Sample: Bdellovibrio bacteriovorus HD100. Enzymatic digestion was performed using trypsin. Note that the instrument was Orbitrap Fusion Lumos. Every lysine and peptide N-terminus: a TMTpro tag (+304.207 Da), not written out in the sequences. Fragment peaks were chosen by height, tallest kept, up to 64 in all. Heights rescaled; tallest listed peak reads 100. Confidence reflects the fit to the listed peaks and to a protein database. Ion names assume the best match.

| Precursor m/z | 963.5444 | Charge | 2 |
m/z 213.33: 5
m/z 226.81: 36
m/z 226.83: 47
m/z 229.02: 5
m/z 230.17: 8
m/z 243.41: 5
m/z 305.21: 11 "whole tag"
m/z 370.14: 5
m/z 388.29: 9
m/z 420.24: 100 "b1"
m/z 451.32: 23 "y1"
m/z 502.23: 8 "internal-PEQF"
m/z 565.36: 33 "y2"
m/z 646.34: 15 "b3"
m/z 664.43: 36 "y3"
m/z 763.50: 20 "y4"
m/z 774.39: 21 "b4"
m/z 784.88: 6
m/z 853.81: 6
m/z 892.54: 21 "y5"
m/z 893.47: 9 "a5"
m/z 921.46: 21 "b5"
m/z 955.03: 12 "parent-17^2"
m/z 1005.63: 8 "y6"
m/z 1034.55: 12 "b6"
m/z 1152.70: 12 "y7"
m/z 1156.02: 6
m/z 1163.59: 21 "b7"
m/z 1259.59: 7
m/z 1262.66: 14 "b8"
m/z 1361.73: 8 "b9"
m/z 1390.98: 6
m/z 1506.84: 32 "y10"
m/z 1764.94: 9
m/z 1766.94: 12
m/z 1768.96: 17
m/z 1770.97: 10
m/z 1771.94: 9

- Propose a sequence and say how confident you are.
  DPEQFIEVVNK 0.99

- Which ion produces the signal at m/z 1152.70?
  Identity of m/z 1152.70: y7 - the last 7 residues (FIEVVNK), charge 1+.

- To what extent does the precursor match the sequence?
  The theoretical m/z is 963.5450, which gives an error of -0.7 ppm.

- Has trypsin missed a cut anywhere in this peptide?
  None present.